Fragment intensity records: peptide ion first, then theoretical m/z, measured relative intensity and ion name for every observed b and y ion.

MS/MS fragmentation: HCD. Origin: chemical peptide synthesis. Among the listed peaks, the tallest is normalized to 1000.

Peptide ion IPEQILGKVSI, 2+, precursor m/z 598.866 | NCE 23
[132.102,50] y1
[211.144,80] b2
[219.134,140] y2
[340.187,40] b3
[429.276,1000] y8^2
[489.803,110] b9^2
[503.319,90] y5
[533.319,110] b10^2
[542.324,510] y10^2
[581.329,120] b5
[616.403,80] y6
[694.413,50] b6
[729.487,50] y7
[751.435,30] b7
[879.530,70] b8
[978.598,110] b9
[986.588,60] y9
[1083.641,50] y10

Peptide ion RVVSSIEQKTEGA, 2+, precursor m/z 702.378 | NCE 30
[147.076,340] y2
[276.119,60] y3
[355.245,160] b3
[377.167,140] y4
[386.222,80] b7^2
[442.277,100] b4
[505.262,300] y5
[514.298,90] b9^2
[529.309,140] b5
[564.822,750] b10^2
[629.344,1000] b11^2
[633.320,180] y6
[642.393,470] b6
[657.854,220] b12^2
[771.436,800] b7
[899.495,950] b8
[962.479,70] y9
[1027.589,550] b9

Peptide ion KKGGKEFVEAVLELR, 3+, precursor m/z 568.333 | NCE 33
[129.102,1000] b2^2
[175.119,270] y1
[186.124,40] b4^2
[257.197,110] b2
[265.668,40] y4^2
[288.203,630] y2
[314.692,30] b6^2
[315.203,40] y5^2
[371.240,80] b4
[388.227,140] b7^2
[417.246,300] y3
[437.761,220] b8^2
[464.777,10] y8^2
[499.335,50] b5
[502.282,110] b9^2
[530.330,610] y4
[537.801,170] b10^2
[538.311,100] y9^2
[587.335,70] b11^2
[628.378,50] b6
[629.398,350] y5
[643.877,20] b12^2
[666.880,10] y11^2
[695.390,10] y12^2
[700.435,460] y6
[708.398,10] b13^2
[723.901,90] y13^2
[775.446,70] b7
[787.949,240] y14^2
[829.478,470] y7
[874.515,40] b8
[928.546,110] y8
[1003.557,20] b9
[1074.594,20] b10
[1075.615,70] y9
[1204.657,10] y10

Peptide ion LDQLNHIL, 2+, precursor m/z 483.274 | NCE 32
[132.102,320] y1
[229.118,820] b2
[245.186,160] y2
[357.177,440] b3
[361.185,80] b6^2
[382.245,620] y3
[470.261,50] b4
[496.288,590] y4
[584.304,60] b5
[609.372,400] y5
[721.363,880] b6
[737.430,320] y6
[834.447,110] b7
[852.457,1000] y7

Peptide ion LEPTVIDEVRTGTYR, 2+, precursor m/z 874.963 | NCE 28
[175.119,100] y1
[243.134,40] b2
[426.738,30] y7^2
[441.234,10] b4
[491.259,300] y8^2
[496.251,20] y4
[540.303,20] b5
[548.773,20] y9^2
[597.299,30] y5
[605.315,20] y10^2
[653.387,20] b6
[654.849,20] y11^2
[753.899,1000] y13^2
[768.414,30] b7
[818.420,30] y14^2
[852.469,60] y7
[981.511,60] y8
[1096.538,10] y9
[1152.626,20] b10
[1209.622,10] y10
[1574.806,20] b14

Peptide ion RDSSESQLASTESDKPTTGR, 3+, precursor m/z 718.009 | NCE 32
[175.119,34] y1
[232.140,34] y2
[266.148,34] y5^2
[272.135,34] b2
[330.195,138] y6^2
[331.641,34] b6^2
[333.188,69] y3
[395.670,138] b7^2
[431.225,207] y8^2
[446.199,34] b4
[452.212,379] b8^2
[487.731,172] b9^2
[495.746,69] y9^2
[531.289,1000] y5
[546.270,172] y10^2
[575.242,207] b5
[589.786,276] y11^2
[625.305,207] y12^2
[659.383,379] y6
[662.274,207] b6
[681.847,34] y13^2
[774.410,172] y7
[790.333,896] b7
[861.442,448] y8
[903.417,345] b8
[974.454,379] b9
[990.485,310] y9
[1061.486,103] b10
[1091.533,241] y10
[1162.533,69] b11
[1178.565,483] y11
[1249.602,241] y12
[1291.576,103] b12
[1493.635,172] b14

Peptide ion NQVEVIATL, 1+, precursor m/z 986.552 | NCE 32
[233.150,30] y2
[243.109,1000] b2
[342.177,630] b3
[471.220,960] b4
[570.288,480] b5
[683.372,90] b6
[754.409,50] b7

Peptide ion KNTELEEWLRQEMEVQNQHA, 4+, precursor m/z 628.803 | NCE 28
[227.114,150] y2
[237.121,30] b4^2
[299.141,80] y5^2
[344.193,40] b3
[348.675,160] y6^2
[355.172,50] y3
[422.706,60] b7^2
[469.215,430] y4
[473.235,130] b4
[515.746,40] b8^2
[519.595,40] b12^3
[586.320,170] b5
[597.274,540] y5
[650.338,90] b10^2
[696.342,370] y6
[714.367,170] b11^2
[715.362,210] b6
[741.860,190] y12^2
[778.889,750] b12^2
[825.385,160] y7
[834.899,140] y13^2
[844.405,570] b7
[899.420,100] y14^2
[908.930,1000] b14^2
[958.465,110] b15^2
[1030.484,70] b8

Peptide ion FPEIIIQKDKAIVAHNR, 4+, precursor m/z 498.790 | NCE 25
[213.614,48] y3^2
[245.128,143] b2
[374.171,48] b3
[426.221,143] y3
[454.775,48] y8^2
[464.941,48] y12^3
[487.255,48] b4
[497.258,190] y4
[502.635,143] y13^3
[512.288,95] y9^2
[540.330,190] y14^3
[576.336,95] y10^2
[583.344,476] y15^3
[596.326,95] y5
[615.695,1000] y16^3
[640.365,48] y11^2
[642.372,48] b11^2
[696.907,48] y12^2
[753.449,48] y13^2